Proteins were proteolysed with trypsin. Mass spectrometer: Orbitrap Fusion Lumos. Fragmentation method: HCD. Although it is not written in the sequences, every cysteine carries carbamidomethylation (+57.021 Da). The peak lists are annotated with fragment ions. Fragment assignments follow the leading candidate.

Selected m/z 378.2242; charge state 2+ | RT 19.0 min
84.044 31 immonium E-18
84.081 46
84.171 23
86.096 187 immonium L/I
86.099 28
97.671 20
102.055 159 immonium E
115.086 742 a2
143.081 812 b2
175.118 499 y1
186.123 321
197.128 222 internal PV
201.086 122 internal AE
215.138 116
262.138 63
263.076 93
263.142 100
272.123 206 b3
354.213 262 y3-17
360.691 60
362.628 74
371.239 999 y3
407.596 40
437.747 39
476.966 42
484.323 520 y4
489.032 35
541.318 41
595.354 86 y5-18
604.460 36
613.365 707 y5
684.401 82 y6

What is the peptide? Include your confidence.
1) AAELPVR - 99%

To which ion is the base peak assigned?
The signal at m/z 371.239 corresponds to y3, namely the last 3 residues (PVR), charge 1+.

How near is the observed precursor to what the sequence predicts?
The error is +0.1 ppm, given a calculated m/z of 378.2241.

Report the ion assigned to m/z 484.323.
Peak at m/z 484.323, assigned y4: the last 4 residues (LPVR), charge 1+.